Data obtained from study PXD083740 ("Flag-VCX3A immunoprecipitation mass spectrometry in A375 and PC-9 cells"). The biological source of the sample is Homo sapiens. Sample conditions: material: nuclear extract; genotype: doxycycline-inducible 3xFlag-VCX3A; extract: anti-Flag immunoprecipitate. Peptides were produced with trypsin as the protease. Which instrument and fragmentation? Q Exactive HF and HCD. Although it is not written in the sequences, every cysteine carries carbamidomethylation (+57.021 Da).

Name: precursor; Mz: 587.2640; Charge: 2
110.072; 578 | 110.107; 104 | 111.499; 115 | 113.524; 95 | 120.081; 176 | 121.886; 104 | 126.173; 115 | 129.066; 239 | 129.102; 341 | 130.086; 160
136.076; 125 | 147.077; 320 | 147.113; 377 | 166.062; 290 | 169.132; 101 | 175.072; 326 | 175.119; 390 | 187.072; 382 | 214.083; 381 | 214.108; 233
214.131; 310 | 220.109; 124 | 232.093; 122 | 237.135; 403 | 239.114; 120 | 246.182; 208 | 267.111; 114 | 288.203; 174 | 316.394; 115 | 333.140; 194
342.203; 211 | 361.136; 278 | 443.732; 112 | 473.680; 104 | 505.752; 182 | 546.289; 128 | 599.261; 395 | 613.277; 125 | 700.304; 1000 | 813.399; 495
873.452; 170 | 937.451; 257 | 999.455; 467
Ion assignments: y5 (700.304), y6 (813.399), y8 (999.455), y4 (599.261), y1 (175.119), b3-H2O (214.083), b2 (175.072), a2 (147.077), b4 (361.136), a4 (333.140), Y immonium (136.076), b3 (232.093)
Possible sequences:
- SSGELTTCYR (prob. 99%)
Modifications: only the fixed ones
Chemical formula: C47H76N14O19S
Calculated monoisotopic mass: 1172.5132 Da
Precursor mass error: +0.2 ppm
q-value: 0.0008
Protein match: Collagen and calcium-binding EGF domain-containing protein 1 (CCBE1, Q6UXH8)
Protein positions: 62-71
Organism: Homo sapiens
Residues whose order the peaks leave open: T7-Y9